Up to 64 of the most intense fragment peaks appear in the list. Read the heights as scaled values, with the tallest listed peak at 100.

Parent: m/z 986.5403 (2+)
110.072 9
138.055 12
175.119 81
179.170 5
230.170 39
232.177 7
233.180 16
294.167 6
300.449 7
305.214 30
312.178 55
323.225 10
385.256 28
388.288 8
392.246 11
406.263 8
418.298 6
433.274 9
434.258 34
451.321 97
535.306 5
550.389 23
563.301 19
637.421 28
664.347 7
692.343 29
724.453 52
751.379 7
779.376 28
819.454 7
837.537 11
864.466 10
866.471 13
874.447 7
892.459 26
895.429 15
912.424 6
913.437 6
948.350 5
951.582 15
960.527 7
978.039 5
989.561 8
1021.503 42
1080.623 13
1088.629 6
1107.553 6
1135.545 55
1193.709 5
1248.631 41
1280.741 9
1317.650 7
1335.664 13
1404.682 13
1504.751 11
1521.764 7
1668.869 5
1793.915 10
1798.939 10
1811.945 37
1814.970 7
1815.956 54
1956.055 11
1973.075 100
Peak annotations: intact tag at 305.214, a1 at 406.263, b1 at 434.258, y1 at 451.321, a2 at 535.306, y2 at 550.389, b2 at 563.301, y3 at 637.421, a3 at 664.347, b3 at 692.343, y4 at 724.453, a4 at 751.379, b4 at 779.376, y5 at 837.537, a5 at 864.466, b5-H2O at 874.447, b5 at 892.459, y6 at 951.582, b6 at 1021.503, y7 at 1080.623, a7 at 1107.553, b7 at 1135.545, y8 at 1193.709, b8 at 1248.631, y9 at 1280.741, b9-H2O at 1317.650, b9 at 1335.664, b10-H2O at 1404.682, b11 at 1521.764
First choice: (tmtpro)-EEESLENISSVK(tmtpro)
Match confidence: firm
Other contenders: none close
Monoisotopic mass: 1971.0657 Da; Precursor error: +0.2 ppm; Precursor neutral mass: 1971.066 Da; Order not fixed by the main ion series: none

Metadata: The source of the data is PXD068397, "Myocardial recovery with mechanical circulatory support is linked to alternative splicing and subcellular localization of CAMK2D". The sample is from Homo sapiens. Protein digestion was performed with trypsin. Data acquired on Q Exactive HF-X. Processing: isotope clusters collapsed and converted to charge 1; other peaks left as measured.